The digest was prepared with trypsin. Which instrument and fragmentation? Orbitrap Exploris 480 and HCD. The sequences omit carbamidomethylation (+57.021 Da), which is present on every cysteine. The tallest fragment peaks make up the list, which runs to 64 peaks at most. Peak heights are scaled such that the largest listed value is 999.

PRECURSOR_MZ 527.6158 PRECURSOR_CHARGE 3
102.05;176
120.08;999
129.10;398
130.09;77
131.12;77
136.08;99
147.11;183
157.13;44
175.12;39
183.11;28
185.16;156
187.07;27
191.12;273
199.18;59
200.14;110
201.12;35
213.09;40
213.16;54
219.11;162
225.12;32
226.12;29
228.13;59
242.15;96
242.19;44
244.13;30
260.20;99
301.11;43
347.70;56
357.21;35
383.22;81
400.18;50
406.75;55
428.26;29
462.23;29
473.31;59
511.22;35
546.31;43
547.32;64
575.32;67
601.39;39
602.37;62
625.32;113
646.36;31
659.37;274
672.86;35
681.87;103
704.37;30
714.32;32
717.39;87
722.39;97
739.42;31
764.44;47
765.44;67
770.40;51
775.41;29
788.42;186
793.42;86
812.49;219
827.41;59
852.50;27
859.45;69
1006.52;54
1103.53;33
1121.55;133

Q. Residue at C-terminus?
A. The residue is lysine (K).

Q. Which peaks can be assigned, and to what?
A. imm(E) = 102.05 | imm(F) = 120.08 | y_1-H2O = 129.10 | y_1-NH3 = 130.09 | y_1 = 147.11 | int VI-CO = 185.16 | int EG = 187.07 | a_2 = 191.12 | int VI = 213.16 | b_2 = 219.11 | y_2-H2O = 242.19 | int KD = 244.13 | y_2 = 260.20 | int GEN = 301.11 | int LKD = 357.21 | int GENV = 400.18 | int KDFA = 462.23 | y_4 = 473.31 | a_5 = 547.32 | b_5 = 575.32 | y_11++ = 625.32 | y_6 = 659.37 | y_12-H2O++ = 672.86 | y_12++ = 681.87 | y_13++ = 717.39 | b_6 = 722.39 | y_7-H2O = 770.40 | b_7-H2O = 775.41 | y_7 = 788.42 | b_7 = 793.42 | y_8 = 859.45 | y_9 = 1006.52 | y_10-H2O = 1103.53 | y_10 = 1121.55

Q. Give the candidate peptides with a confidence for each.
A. FALKDFAEGENVIK (prob. 99%)

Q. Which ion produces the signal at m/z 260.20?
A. Ion y_2 is the peak at m/z 260.20: the last 2 residues (IK), charge 1+.

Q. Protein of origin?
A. Altronate hydrolase (BT_0486, Q8AAH9, Bacteroides thetaiotaomicron), residues 46 to 59 (shared; other genes: 4).

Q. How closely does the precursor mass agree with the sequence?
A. Computed m/z 527.6155, giving +0.6 ppm error.

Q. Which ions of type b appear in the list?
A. b2, b5, b6 and b7.